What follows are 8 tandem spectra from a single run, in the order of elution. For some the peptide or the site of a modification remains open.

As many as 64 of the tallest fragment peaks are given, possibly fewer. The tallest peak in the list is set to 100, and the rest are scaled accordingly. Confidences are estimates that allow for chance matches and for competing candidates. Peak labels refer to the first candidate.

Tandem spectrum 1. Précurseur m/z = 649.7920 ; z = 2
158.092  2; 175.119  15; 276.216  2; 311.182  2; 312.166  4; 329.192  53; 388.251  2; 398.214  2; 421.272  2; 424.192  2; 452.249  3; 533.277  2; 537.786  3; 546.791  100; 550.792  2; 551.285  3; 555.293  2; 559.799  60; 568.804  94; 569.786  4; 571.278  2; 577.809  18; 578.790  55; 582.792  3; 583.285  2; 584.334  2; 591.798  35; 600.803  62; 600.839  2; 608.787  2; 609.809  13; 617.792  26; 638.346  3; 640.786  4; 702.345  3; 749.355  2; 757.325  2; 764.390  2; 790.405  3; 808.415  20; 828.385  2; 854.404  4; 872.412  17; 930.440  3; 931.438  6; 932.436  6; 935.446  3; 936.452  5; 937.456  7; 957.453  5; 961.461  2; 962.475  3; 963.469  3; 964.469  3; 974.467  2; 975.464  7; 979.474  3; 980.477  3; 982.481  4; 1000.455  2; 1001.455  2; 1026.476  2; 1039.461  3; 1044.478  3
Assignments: 175.119: y1 +R, 329.192: y3 +PG, 452.249: b1 +(tmtpro)-M(ox), 702.345: b3 +SY, 158.092: y1-NH3, 311.182: y3-H2O, 312.166: y3-NH3, 398.214: y4-H3PO4, 749.355: y7-H3PO4, 638.346: b3-CH4SO, 872.412: b5-H3PO4, 1026.476: b7-H3PO4, 600.803: precursor-H3PO4++, 617.792: precursor-CH4SO++, 640.786: precursor-H2O++
Matches: {"(tmtpro)-M(ox)SYTS(ph)PGR": "high, 98%"}
Error: -0.3 ppm
Species: Homo sapiens
Neutral mass: 1297.569 Da
Residues whose order the peaks leave open: S2-Y3, T4-S5, P6-G7

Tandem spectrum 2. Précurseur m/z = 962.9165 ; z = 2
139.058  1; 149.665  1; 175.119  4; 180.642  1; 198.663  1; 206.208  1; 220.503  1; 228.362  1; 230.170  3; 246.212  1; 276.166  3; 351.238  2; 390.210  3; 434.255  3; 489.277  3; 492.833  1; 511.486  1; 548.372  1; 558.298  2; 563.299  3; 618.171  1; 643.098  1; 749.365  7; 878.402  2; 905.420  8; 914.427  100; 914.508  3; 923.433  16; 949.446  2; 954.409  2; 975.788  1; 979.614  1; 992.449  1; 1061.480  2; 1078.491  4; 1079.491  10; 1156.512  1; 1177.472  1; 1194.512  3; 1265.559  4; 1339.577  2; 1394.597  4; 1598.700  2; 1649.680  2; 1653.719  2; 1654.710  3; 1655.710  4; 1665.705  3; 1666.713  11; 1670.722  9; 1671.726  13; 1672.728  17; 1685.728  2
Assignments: 175.119: y1 +R, 276.166: y2 +T, 390.210: y3 +N, 489.277: y4 +V, 434.255: b1 +(tmtpro)-E, 563.299: b2 +E, 749.365: b4 +AD, 878.402: b5 +E, 992.449: b6 +N, 1649.680: b11, 558.298: y5-H3PO4, 949.446: y8-H3PO4, 1078.491: y9-H3PO4, 954.409: precursor-NH3++
Matches: {"(tmtpro)-EEADENYNS(ph)VNTR": "fairly high, 90%"}
Error: +0.6 ppm
Species: Homo sapiens
Neutral mass: 1923.818 Da
Residues whose order the peaks leave open: A3-D4, Y7-S9

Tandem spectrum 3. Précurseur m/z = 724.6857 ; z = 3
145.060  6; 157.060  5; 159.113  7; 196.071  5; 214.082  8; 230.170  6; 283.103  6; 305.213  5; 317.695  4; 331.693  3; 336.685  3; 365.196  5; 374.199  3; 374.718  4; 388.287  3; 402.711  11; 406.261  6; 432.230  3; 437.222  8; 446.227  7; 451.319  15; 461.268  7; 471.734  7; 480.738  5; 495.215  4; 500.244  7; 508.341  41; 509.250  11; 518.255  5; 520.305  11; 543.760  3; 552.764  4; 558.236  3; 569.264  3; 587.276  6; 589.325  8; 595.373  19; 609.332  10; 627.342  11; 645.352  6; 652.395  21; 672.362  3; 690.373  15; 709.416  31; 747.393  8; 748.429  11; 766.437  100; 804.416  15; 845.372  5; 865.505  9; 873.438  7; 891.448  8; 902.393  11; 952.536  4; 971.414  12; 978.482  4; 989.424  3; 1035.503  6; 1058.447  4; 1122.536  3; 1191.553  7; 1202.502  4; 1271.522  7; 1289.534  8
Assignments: 451.319: y1 +K(tmtpro), 508.341: y2 +G, 595.373: y3 +S, 652.395: y4 +G, 709.416: y5 +G, 766.437: y6 +G, 865.505: y7 +V, 952.536: y8 +S, 406.261: b1 +(tmtpro)-T, 520.305: b2 +N, 845.372: b5 +S(ph)TG, 902.393: b6 +G, 989.424: b7 +S, 317.695: y4-H2O++, 748.429: y6-H2O, 374.718: y6-H2O++, 589.325: b3-H3PO4, 690.373: b4-H3PO4, 747.393: b5-H3PO4, 804.416: b6-H3PO4, 891.448: b7-H3PO4, 971.414: b7-H2O, 978.482: b8-H3PO4, 1058.447: b8-H2O, 1035.503: b9-H3PO4, 1122.536: b10-H3PO4, 1202.502: b10-H2O, 1289.534: b11-H2O, 145.060: int. GS, 305.213: intact tag
Matches: {"(tmtpro)-TNS(ph)TGGSSGSSVGGGSGK(tmtpro)": "fairly high, 85%", "(tmtpro)-TNST(ph)GGSSGSSVGGGSGK(tmtpro)": "very low, 10%"}
The peaks do not settle the modification site.
Error: +0.0 ppm
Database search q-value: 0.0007
Species: Homo sapiens
Neutral mass: 2171.035 Da
Residues whose order the peaks leave open: S3-G5, S8-S10

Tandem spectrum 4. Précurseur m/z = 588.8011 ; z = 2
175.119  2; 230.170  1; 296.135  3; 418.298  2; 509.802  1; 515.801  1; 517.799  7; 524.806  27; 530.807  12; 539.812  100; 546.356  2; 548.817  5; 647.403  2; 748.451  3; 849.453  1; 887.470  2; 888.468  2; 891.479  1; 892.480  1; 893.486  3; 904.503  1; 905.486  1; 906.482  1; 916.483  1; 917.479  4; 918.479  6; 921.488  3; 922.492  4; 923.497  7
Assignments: 175.119: y1 +R, 418.298: b1 +(tmtpro)-L, 546.356: b2 +Q, 647.403: b3 +T, 748.451: b4 +T, 904.503: b6-H3PO4, 539.812: precursor-H3PO4++
Matches: {"(tmtpro)-LQTTSS(ph)R": "low, 50%", "(tmtpro)-LQTTS(ph)SR": "low, 50%"}
The peaks do not settle the modification site.
Species: Homo sapiens
Neutral mass: 1175.588 Da

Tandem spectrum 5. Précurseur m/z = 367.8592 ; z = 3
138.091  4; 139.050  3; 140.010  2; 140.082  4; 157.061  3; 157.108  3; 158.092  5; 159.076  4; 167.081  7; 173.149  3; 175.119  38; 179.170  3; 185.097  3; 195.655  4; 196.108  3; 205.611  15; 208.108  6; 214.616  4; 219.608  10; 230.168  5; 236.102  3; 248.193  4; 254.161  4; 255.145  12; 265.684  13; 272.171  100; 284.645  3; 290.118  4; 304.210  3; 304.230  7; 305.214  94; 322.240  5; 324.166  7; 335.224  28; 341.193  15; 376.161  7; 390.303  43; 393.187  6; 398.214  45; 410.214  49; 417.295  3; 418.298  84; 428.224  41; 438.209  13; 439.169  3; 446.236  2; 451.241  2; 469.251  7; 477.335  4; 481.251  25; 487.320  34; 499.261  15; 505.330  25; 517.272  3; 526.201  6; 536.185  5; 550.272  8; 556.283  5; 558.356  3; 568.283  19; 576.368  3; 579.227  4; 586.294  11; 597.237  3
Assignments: 175.119: y1 +R, 272.171: y2 +P, 439.169: y3 +S(ph), 526.201: y4 +S, 597.237: y5 +A, 418.298: b1 +(tmtpro)-I, 505.330: b2 +S, 576.368: b3 +A, 157.108: y1-H2O, 158.092: y1-NH3, 254.161: y2-H2O, 255.145: y2-NH3, 341.193: y3-H3PO4, 428.224: y4-H3PO4, 214.616: y4-H3PO4++, 499.261: y5-H3PO4, 579.227: y5-H2O, 290.118: y5-H2O++, 586.294: y6-H3PO4, 487.320: b2-H2O, 558.356: b3-H2O, 390.303: a1, 477.335: a2, 159.076: int. SA, 305.214: intact tag
Matches: {"(tmtpro)-ISASS(ph)PR": "medium, 80%", "(tmtpro)-LSASS(ph)PR": "very low, 20%"}
These differ only by I and L, which have the same mass.
Neutral mass: 1100.556 Da

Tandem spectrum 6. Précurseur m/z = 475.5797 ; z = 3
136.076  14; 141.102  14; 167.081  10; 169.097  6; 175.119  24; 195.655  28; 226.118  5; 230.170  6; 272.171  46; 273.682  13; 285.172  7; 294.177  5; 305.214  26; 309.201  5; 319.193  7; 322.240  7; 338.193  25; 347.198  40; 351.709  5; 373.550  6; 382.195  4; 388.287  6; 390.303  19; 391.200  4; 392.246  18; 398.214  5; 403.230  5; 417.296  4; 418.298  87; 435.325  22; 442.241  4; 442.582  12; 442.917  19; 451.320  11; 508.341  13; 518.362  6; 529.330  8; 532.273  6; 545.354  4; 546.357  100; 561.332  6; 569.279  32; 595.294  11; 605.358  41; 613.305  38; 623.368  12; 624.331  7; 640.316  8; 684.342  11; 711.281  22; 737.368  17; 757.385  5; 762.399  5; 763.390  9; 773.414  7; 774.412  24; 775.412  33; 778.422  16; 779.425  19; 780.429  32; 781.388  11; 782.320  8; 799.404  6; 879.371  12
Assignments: 175.119: y1 +R, 272.171: y2 +P, 711.281: y6, 782.320: y7 +A, 879.371: y8 +P, 418.298: b1 +(tmtpro)-I, 546.357: b2 +Q, 442.241: y4-H3PO4, 613.305: y6-H3PO4, 684.342: y7-H3PO4, 781.388: y8-H3PO4, 391.200: y8-H3PO4++, 529.330: b2-NH3, 390.303: a1, 518.362: a2, 442.917: precursor-H3PO4+++, 226.118: int. PAG, 305.214: intact tag
Matches: {"(tmtpro)-IQPAGNTS(ph)PR": "fairly high, 90%", "(tmtpro)-IQPAGNT(ph)SPR": "very low, 10%"}
The peaks do not settle the modification site.
Error: +1.9 ppm
Species: Homo sapiens
Neutral mass: 1423.717 Da
Residues whose order the peaks leave open: G5-S8

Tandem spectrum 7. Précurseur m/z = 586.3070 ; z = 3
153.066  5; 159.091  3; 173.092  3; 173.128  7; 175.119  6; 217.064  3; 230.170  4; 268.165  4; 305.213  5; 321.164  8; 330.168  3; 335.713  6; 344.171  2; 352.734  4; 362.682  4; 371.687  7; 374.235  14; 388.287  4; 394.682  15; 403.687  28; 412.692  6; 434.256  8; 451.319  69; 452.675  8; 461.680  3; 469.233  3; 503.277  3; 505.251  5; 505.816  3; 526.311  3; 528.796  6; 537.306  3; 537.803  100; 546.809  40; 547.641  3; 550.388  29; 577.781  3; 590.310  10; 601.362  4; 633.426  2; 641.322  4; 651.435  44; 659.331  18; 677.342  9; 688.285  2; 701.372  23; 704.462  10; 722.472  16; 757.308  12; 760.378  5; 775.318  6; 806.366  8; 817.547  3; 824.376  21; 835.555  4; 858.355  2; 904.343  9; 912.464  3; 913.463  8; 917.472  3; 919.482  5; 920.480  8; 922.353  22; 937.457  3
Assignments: 451.319: y1 +K(tmtpro), 550.388: y2 +V, 651.435: y3 +T, 722.472: y4 +A, 835.555: y5 +L, 434.256: b1 +(tmtpro)-E, 688.285: b3 +S(ph)S, 775.318: b4 +S, 922.353: b5 +M(ox), 633.426: y3-H2O, 704.462: y4-H2O, 352.734: y4-H2O++, 817.547: y5-H2O, 526.311: y7-H2O++, 503.277: b2-H3PO4, 590.310: b3-H3PO4, 677.342: b4-H3PO4, 757.308: b4-H2O, 824.376: b5-H3PO4, 858.355: b5-CH4SO, 904.343: b5-H2O, 937.457: b6-H3PO4, 173.092: int. AT, 305.213: intact tag
Matches: {"(tmtpro)-ES(ph)SSM(ox)LATVK(tmtpro)": "fairly high, 85%", "(tmtpro)-ESS(ph)SM(ox)LATVK(tmtpro)": "very low, 10%"}
The peaks do not settle the modification site.
Error: +1.0 ppm
Species: Homo sapiens
Neutral mass: 1755.899 Da
Residues whose order the peaks leave open: S2-S3

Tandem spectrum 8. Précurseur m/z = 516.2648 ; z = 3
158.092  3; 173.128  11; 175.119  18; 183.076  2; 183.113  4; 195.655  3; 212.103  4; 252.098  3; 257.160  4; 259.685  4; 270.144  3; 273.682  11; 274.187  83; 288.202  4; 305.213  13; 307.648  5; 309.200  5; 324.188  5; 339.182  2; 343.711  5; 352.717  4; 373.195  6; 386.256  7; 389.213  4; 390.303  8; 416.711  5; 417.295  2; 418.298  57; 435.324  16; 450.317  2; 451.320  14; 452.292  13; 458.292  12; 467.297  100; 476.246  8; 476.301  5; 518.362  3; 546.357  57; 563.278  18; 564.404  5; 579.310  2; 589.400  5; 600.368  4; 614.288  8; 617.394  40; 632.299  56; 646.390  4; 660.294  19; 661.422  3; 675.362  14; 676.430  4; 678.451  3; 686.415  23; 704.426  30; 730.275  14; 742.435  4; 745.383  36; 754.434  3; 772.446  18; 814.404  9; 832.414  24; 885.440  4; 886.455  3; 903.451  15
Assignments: 175.119: y1 +R, 274.187: y2 +V, 389.213: y3 +D, 476.246: y4 +S, 563.278: y5 +S, 730.275: y6 +S(ph), 418.298: b1 +(tmtpro)-L, 546.357: b2 +Q, 617.394: b3 +A, 704.426: b4 +S, 158.092: y1-NH3, 257.160: y2-NH3, 632.299: y6-H3PO4, 745.383: y7-H3PO4, 373.195: y7-H3PO4++, 832.414: y8-H3PO4, 416.711: y8-H3PO4++, 903.451: y9-H3PO4, 600.368: b3-NH3, 686.415: b4-H2O, 390.303: a1, 518.362: a2, 589.400: a3, 676.430: a4, 305.213: intact tag
Matches: {"(tmtpro)-LQASLS(ph)SSDVR": "high, 98%"}
Error: +0.1 ppm
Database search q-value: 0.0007
Species: Homo sapiens
Neutral mass: 1545.773 Da
Residues whose order the peaks leave open: none

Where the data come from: The biological material was derived from Homo sapiens. Conditions of this sample: run type: fraction series; extract: Fe-NTA phosphopeptide enrichment; fraction: 6. Peptides were produced with trypsin as the protease. Instrument: Orbitrap Ascend, HCD.